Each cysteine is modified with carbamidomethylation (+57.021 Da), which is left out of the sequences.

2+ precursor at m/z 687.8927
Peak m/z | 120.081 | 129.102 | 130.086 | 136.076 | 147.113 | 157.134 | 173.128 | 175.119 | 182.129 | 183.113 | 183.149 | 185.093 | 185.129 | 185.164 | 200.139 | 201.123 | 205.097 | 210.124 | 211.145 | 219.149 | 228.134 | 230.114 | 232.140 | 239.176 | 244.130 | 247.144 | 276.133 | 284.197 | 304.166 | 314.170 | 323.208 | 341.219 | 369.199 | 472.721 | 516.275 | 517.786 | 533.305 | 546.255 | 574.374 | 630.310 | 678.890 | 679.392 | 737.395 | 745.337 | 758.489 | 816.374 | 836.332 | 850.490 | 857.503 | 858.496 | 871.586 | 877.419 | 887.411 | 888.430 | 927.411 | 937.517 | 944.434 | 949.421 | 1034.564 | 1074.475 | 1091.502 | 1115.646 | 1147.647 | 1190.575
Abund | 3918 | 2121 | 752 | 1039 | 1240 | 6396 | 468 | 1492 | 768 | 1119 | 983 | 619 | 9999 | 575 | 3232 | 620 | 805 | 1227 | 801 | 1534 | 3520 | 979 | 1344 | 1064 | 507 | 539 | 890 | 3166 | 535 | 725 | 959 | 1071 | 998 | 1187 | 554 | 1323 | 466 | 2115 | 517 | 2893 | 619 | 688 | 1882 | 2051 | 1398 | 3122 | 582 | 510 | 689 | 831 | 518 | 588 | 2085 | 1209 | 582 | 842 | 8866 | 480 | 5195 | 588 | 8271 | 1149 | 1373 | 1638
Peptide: QVLPSIGFGSNKK
Reliability: confident
Modifications: none
Precursor error: +3.0 ppm
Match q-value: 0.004
Measured neutral mass: 1373.771 Da
Specificity: one end was not made by the enzyme
Peak labels: 120.081 = Imm-F | 129.102 = y1-H2O | 130.086 = y1-NH3 | 147.113 = y1 | 200.139 = a2 | 210.124 = b2-H2O | 228.134 = b2 | 323.208 = b3-H2O | 341.219 = b3 | 369.199 = y7++ | 516.275 = y5-NH3 | 517.786 = y10++ | 533.305 = y5 | 678.890 = parent-H2O++ | 679.392 = parent-H2O++ isotope | 737.395 = y7 | 937.517 = y9 | 1034.564 = y10 | 1147.647 = y11

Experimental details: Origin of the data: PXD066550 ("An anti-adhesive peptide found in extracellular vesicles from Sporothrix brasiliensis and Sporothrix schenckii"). The biological material was derived from Sporothrix sp. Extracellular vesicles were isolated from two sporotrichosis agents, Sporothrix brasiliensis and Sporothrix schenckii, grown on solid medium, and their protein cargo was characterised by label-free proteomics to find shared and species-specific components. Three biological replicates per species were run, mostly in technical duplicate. Digestion enzyme: trypsin. Fragment spectra were generated by HCD and measured on Orbitrap Exploris 480.